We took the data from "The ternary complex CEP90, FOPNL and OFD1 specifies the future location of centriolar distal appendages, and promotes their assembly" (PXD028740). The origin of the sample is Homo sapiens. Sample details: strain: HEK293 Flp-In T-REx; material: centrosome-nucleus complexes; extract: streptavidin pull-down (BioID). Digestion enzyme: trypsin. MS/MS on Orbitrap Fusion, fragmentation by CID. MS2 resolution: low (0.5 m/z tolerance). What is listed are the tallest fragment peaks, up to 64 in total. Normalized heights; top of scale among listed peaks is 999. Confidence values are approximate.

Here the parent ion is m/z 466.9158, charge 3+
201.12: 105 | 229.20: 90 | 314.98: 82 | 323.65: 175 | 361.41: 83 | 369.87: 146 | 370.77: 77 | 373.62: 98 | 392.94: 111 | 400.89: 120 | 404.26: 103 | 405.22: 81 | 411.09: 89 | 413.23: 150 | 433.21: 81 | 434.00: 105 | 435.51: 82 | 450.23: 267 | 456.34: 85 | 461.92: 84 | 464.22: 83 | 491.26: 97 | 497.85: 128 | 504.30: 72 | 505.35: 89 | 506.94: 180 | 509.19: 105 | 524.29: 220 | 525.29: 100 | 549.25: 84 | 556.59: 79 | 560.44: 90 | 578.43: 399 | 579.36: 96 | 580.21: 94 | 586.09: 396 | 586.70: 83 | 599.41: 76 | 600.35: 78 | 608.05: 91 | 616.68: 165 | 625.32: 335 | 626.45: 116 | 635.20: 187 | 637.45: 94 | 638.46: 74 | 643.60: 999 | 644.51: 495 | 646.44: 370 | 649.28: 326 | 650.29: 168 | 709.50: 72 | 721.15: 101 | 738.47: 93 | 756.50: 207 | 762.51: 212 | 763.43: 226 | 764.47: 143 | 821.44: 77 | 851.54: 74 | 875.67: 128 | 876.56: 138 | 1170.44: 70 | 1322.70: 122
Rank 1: LDSAHLLASSTQR (confidence 99%)
Mods: none; Elemental formula: C58H99N19O21; Monoisotopic mass: 1397.7263 Da; Precursor error: -0.5 ppm; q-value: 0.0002; Taxon: Homo sapiens; Cleavage: one end was not made by the enzyme; Residues the ladder does not order: S3-A4, Q12-R13
Peaks accounted for:
201.12 → a2
229.20 → b2
404.26 → y3
491.26 → y4
506.94 → y9 2+
524.29 → b5
525.29 → b5 M+1
549.25 → b11 2+
560.44 → y5-H2O
578.43 → y5
579.36 → y5 M+1
586.09 → y11 2+
637.45 → b6
643.60 → y12 2+
649.28 → y6
650.29 → y6 M+1
762.51 → y7
821.44 → b8
875.67 → y8